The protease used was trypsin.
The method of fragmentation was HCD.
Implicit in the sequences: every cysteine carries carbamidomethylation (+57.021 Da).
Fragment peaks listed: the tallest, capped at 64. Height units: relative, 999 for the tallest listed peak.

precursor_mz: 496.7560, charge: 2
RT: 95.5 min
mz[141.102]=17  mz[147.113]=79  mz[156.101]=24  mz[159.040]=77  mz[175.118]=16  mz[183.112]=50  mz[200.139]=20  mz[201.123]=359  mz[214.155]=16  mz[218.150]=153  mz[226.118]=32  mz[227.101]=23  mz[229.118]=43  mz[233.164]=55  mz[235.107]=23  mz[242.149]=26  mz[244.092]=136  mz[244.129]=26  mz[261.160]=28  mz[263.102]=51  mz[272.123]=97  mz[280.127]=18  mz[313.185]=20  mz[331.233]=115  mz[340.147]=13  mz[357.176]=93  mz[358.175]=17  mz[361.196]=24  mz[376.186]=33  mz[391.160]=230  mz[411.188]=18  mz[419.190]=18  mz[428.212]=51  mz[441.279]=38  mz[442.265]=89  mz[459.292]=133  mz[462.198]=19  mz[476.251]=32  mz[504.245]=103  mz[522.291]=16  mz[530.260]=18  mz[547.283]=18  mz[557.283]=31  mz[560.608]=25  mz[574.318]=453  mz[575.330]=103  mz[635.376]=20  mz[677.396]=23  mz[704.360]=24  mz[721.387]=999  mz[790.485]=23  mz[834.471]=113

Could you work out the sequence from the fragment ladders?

Precursor m/z = 496.7560, charge = 2+, neutral mass = 991.497 Da.

y series | from C-terminus | start H2O + H+ (19.018):
y1 147.113: +128.095 = K
y2 218.150: +71.037 = A
y3 331.233: +113.083 = L/I
y4 459.292: +128.059 = Q
y5 574.318: +115.026 = D
y6 721.387: +147.069 = F
y7 834.471: +113.084 = L/I
Last y ion to MH+: 158.03 = D with the terminal +43.01

b ladder, starting at 1.007 for a proton, read from the N-terminus:
b1 159.040: +158.033 = D with the terminal +43.01
b2 272.123: +113.083 = L/I
b3 419.190: +147.067 = F

Peptide match [+43.0058]-DIFDQLAK; calc. mass 991.497 Da. Note that the steps do not separate L from I.

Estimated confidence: 99%
Peak annotations:
y(1): 147.113
b(1): 159.040
y(2)-H2O: 200.139
y(2)-NH3: 201.123
internal-QL-CO: 214.155
y(2): 218.150
internal-IF-CO: 233.164
internal-FD-CO: 235.107
internal-QL: 242.149
internal-DQ: 244.092
a(2): 244.129
internal-IF: 261.160
internal-FD: 263.102
b(2): 272.123
internal-QLA: 313.185
y(3): 331.233
internal-DQL: 357.176
y(6)^2+: 361.196
internal-IFD: 376.186
internal-FDQ: 391.160
b(3): 419.190
internal-DQLA: 428.212
y(4)-H2O: 441.279
y(4)-NH3: 442.265
y(4): 459.292
internal-IFDQ: 504.245
y(5): 574.318
y(6)-NH3: 704.360
y(6): 721.387
y(7): 834.471